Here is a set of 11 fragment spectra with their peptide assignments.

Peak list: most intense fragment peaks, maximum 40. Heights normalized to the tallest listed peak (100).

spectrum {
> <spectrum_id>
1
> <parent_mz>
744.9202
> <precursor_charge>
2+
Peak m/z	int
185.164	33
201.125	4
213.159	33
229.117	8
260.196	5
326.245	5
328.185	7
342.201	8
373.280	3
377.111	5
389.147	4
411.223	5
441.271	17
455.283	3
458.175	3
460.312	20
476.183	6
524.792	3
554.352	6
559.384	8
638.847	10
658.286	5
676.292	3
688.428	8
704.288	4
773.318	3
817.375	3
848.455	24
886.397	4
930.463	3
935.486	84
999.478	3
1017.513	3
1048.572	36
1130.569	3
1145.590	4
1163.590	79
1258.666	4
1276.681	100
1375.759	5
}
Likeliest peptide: LVLDLSC[+57.0215]EVSLLK
Assignment confidence: almost certain
Could also be: none found
Mods: carbamidomethylation on C7; Theoretical neutral mass: 1487.8269 Da; Precursor error: -0.7 ppm; Source protein: Zona pellucida-binding protein 1 (ZPBP, Q29108); Species: Sus scrofa
Peak identities: 185.164 (a2); 201.125 (int LS); 213.159 (b2); 229.117 (int LD); 260.196 (y2); 326.245 (b3); 328.185 (int VLD); 342.201 (int LDL); 373.280 (y3); 377.111 (int SC[+57.0215]E); 389.147 (int C[+57.0215]EV); 441.271 (b4); 460.312 (y4); 476.183 (int DLSC[+57.0215]); 524.792 (y9 2+); 554.352 (b5); 559.384 (y5); 638.847 (y11 2+); 688.428 (y6); 848.455 (y7); 930.463 (b8); 935.486 (y8); 1048.572 (y9); 1145.590 (y10-H2O); 1163.590 (y10); 1258.666 (y11-H2O); 1276.681 (y11); 1375.759 (y12)

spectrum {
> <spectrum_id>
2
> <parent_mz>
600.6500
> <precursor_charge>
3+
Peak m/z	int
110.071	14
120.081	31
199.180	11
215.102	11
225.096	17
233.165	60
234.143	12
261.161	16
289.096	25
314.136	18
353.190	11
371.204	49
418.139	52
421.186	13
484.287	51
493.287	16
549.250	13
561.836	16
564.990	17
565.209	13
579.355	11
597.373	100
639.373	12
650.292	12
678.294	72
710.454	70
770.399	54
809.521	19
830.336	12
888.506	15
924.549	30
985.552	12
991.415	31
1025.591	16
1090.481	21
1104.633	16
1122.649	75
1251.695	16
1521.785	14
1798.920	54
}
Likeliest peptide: FIC[+57.0215]QEPTDVIIIHSK
Assignment confidence: almost certain
Could also be: none found
Mods: carbamidomethylation on C3; Theoretical neutral mass: 1798.9288 Da; Precursor error: -0.3 ppm; Source protein: Aminopeptidase (ANPEP, A0A0B8RZR8); Species: Sus scrofa
Peak identities: 110.071 (imm. H); 120.081 (imm. F); 215.102 (int DV); 225.096 (int HS); 233.165 (a2); 234.143 (y2); 261.161 (b2); 289.096 (int C[+57.0215]Q); 314.136 (int PTD); 353.190 (y3-H2O); 371.204 (y3); 418.139 (int C[+57.0215]QE); 421.186 (b3); 484.287 (y4); 549.250 (b4); 561.836 (y10 2+); 579.355 (y5-H2O); 597.373 (y5); 639.373 (int PTDVII); 650.292 (a5); 678.294 (b5); 710.454 (y6); 770.399 (y13 2+); 809.521 (y7); 924.549 (y8); 991.415 (b8); 1025.591 (y9); 1090.481 (b9); 1104.633 (y10-H2O); 1122.649 (y10); 1251.695 (y11); 1521.785 (y13-H2O)

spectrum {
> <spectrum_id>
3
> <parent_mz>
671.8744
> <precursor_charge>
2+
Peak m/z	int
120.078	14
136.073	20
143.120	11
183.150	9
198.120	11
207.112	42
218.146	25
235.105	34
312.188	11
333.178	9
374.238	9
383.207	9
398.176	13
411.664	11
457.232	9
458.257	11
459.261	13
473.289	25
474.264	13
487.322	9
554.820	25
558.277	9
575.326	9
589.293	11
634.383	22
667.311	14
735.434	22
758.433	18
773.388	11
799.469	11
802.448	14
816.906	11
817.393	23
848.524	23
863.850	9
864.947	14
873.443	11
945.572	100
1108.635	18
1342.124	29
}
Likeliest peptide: SFYPLTFIQVK
Assignment confidence: almost certain
Could also be: none found
Mods: none; Theoretical neutral mass: 1341.7333 Da; Precursor error: +0.7 ppm; Source protein: Beta-galactosidase (GLB1, A0A0B8S080); Species: Sus scrofa
Peak identities: 120.078 (imm. F); 136.073 (imm. Y); 207.112 (a2); 235.105 (b2); 312.188 (int PLT); 374.238 (y3); 459.261 (int PLTF); 473.289 (y8 2+); 487.322 (y4); 554.820 (y9 2+); 634.383 (y5); 735.434 (y6); 848.524 (y7); 945.572 (y8); 1108.635 (y9)

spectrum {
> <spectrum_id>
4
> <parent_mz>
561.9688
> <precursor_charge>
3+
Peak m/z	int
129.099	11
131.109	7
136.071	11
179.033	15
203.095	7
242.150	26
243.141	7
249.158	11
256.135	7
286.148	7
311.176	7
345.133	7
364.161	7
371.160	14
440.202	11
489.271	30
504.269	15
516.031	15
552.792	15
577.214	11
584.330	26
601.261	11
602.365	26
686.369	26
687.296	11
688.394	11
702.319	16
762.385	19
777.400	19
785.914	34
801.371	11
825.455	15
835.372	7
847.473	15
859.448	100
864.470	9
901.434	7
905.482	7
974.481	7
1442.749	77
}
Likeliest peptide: LQALRQDPC[+57.0215]ISVQR
Assignment confidence: almost certain
Could also be: none found
Mods: carbamidomethylation on C9; Theoretical neutral mass: 1682.8886 Da; Precursor error: -2.4 ppm
Peak identities: 242.150 (b2); 286.148 (y2-NH3); 489.271 (y4); 602.365 (y5); 686.369 (y11 2+); 762.385 (y6); 777.400 (y13-NH3 2+); 785.914 (y13 2+); 825.455 (b7); 859.448 (y7); 905.482 (b8-NH3); 974.481 (y8); 1442.749 (y12)

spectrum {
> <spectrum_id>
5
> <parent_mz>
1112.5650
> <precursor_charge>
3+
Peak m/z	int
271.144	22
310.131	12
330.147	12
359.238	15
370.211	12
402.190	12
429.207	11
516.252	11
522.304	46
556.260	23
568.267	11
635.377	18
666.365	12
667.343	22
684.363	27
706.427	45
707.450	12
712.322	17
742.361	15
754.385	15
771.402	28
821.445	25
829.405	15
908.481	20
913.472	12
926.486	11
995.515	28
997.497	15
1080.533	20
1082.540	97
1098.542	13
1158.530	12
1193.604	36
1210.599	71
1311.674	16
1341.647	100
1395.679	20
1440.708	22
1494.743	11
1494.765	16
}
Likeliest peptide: AALSAGNVSPETIDSVIVGNVMQSSSDAIYLAR
Assignment confidence: highly likely
Could also be: none found
Mods: none; Theoretical neutral mass: 3334.6715 Da; Precursor error: +0.5 ppm; Source protein: Acetyl-CoA acyltransferase 2 (ACAA2, A0A8D0NUH5); Species: Sus scrofa
Peak identities: 359.238 (y3); 370.211 (int VGNV); 522.304 (y4); 556.260 (int PETID); 568.267 (b7-NH3); 635.377 (y5); 666.365 (b8-H2O); 667.343 (b8-NH3); 684.363 (b8); 706.427 (y6); 754.385 (b9-NH3); 771.402 (b9); 821.445 (y7); 908.481 (y8); 995.515 (y9); 997.497 (b11); 1080.533 (b12-H2O); 1082.540 (y10); 1098.542 (b12); 1193.604 (b13-H2O); 1210.599 (y11); 1341.647 (y12); 1395.679 (b15-H2O); 1440.708 (y13); 1494.743 (b16-H2O)

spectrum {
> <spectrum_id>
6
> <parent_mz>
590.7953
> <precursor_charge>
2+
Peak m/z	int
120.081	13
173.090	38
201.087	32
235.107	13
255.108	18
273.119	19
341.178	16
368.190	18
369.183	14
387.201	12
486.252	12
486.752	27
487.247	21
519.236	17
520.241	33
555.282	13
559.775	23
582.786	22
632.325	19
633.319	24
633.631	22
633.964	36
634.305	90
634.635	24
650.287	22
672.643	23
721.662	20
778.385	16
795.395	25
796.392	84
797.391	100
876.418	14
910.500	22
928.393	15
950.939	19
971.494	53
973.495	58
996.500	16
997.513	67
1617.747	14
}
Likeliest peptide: ANSLYIDQEK
Assignment confidence: highly likely
Could also be: none found
Mods: none; Theoretical neutral mass: 1179.5772 Da; Precursor error: -0.9 ppm
Peak identities: 255.108 (b3-H2O); 273.119 (b3); 368.190 (b4-H2O); 369.183 (b4-NH3); 519.236 (y4); 555.282 (y9 2+); 632.325 (y5); 795.395 (y6)

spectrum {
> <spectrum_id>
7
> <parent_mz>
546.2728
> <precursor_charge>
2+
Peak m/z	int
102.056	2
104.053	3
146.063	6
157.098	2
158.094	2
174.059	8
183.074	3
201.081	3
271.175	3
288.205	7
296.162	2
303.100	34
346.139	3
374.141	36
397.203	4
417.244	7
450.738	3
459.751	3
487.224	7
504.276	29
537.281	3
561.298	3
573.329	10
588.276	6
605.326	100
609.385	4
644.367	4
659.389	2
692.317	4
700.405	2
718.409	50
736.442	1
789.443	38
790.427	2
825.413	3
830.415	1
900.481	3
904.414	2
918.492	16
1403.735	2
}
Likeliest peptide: [+42.0106]-MEALKSENK
Assignment confidence: almost certain
Could also be: none found
Mods: acetylation on the N-terminus; Theoretical neutral mass: 1090.5329 Da; Precursor error: -1.7 ppm
Peak identities: 102.056 (imm. E); 104.053 (imm. M); 146.063 (a1); 174.059 (b1); 303.100 (b2); 346.139 (a3); 374.141 (b3); 450.738 (y8-H2O 2+); 459.751 (y8 2+); 487.224 (b4); 605.326 (y5); 700.405 (y6-H2O); 718.409 (y6); 789.443 (y7); 900.481 (y8-H2O); 918.492 (y8)

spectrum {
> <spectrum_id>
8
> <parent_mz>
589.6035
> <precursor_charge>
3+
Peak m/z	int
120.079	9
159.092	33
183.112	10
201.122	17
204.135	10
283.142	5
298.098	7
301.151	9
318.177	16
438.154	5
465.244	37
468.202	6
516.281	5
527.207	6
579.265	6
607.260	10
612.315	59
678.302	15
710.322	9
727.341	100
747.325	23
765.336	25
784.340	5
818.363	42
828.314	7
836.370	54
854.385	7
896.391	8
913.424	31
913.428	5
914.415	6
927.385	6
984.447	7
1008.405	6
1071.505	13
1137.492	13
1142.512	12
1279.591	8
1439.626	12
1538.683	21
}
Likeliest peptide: EVVC[+57.0215]HASAWDFFNGK
Assignment confidence: almost certain
Could also be: none found
Mods: carbamidomethylation on C4; Theoretical neutral mass: 1765.7882 Da; Precursor error: +0.2 ppm
Peak identities: 120.079 (imm. F); 159.092 (imm. W); 201.122 (a2); 204.135 (y2); 298.098 (int C[+57.0215]H); 301.151 (y3-NH3); 318.177 (y3); 465.244 (y4); 468.202 (int VC[+57.0215]HA); 607.260 (b5-H2O); 612.315 (y5); 678.302 (b6-H2O); 710.322 (y6-NH3); 727.341 (y6); 765.336 (b7-H2O); 836.370 (b8-H2O); 854.385 (b8); 896.391 (y7-NH3); 913.424 (y7); 984.447 (y8); 1071.505 (y9); 1137.492 (b10-H2O); 1142.512 (y10); 1279.591 (y11); 1439.626 (y12); 1538.683 (y13)

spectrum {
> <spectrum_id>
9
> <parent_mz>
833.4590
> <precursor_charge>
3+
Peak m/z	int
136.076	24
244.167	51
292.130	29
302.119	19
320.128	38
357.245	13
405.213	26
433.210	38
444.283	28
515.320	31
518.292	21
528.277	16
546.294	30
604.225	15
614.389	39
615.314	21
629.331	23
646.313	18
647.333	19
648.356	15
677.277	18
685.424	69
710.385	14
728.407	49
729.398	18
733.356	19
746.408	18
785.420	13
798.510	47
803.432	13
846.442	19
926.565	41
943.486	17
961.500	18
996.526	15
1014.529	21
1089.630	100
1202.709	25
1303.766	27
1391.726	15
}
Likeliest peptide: ATM[+15.9949]ILTVGGTAYTIYQLAVASLPK
Assignment confidence: almost certain
Could also be: none found
Mods: oxidation on M3; Theoretical neutral mass: 2497.3502 Da; Precursor error: +2.0 ppm
Peak identities: 136.076 (imm. Y); 244.167 (y2); 292.130 (a3); 302.119 (b3-H2O); 320.128 (b3); 357.245 (y3); 405.213 (a4); 433.210 (b4); 444.283 (y4); 515.320 (y5); 528.277 (b5-H2O); 546.294 (b5); 614.389 (y6); 629.331 (b6-H2O); 647.333 (b6); 685.424 (y7); 728.407 (b7-H2O); 746.408 (b7); 785.420 (b8-H2O); 798.510 (y8); 803.432 (b8); 926.565 (y9); 943.486 (b10-H2O); 961.500 (b10); 1014.529 (b11-H2O); 1089.630 (y10); 1202.709 (y11); 1303.766 (y12); 1391.726 (b14-H2O)

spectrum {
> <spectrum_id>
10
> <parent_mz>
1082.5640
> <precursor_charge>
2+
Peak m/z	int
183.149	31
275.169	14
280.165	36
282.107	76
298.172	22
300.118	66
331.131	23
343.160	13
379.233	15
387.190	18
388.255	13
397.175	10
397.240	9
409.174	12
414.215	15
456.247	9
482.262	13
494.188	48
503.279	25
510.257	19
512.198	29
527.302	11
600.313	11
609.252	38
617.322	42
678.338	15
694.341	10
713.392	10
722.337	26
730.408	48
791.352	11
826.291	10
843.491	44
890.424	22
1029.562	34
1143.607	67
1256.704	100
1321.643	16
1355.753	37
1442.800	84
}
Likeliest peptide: [-17.0265]-QTPSDPISVLNWLLNDLQK
Assignment confidence: almost certain
Could also be: none found
Mods: cyclisation to pyroglutamate on the N-terminus; Theoretical neutral mass: 2163.1212 Da; Precursor error: -3.6 ppm; Source protein: A-kinase anchoring protein 4 (AKAP4, A0A286ZWH7); Species: Sus scrofa
Peak identities: 275.169 (y2); 282.107 (int PSD-H2O); 300.118 (int PSD); 343.160 (int LND); 388.255 (y3); 397.175 (b4); 414.215 (int LNW); 456.247 (int LLND); 494.188 (b5-H2O); 503.279 (y4); 510.257 (int PSDPI); 512.198 (b5); 609.252 (b6); 617.322 (y5); 694.341 (a7); 713.392 (y6-NH3); 722.337 (b7); 730.408 (y6); 791.352 (b8-H2O); 843.491 (y7); 890.424 (b9-H2O); 1029.562 (y8); 1143.607 (y9); 1256.704 (y10); 1321.643 (b12); 1355.753 (y11); 1442.800 (y12)

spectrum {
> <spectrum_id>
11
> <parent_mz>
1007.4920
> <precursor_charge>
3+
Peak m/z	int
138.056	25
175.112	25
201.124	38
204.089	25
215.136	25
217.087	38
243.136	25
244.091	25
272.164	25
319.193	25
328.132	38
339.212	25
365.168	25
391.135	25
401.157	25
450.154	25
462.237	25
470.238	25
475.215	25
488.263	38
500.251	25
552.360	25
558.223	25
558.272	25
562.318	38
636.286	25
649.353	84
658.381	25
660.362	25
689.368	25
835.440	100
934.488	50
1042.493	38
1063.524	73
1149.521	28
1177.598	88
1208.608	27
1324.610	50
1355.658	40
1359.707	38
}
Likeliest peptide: VNTLGQELHSEFIEVM[+15.9949]NEVWSSSQIK
Assignment confidence: highly likely
Could also be: none found
Mods: oxidation on M16; Theoretical neutral mass: 3019.4597 Da; Precursor error: -1.8 ppm
Peak identities: 562.318 (y5); 649.353 (y6); 835.440 (y7); 934.488 (y8); 1063.524 (y9); 1177.598 (y10); 1208.608 (b11); 1324.610 (y11); 1355.658 (b12)

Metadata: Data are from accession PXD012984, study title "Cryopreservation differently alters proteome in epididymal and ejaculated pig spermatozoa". Species of origin: Sus scrofa domesticus. Sample conditions: material: spermatozoa. Peptides were generated by digestion with trypsin. The spectra were recorded on TripleTOF 5600.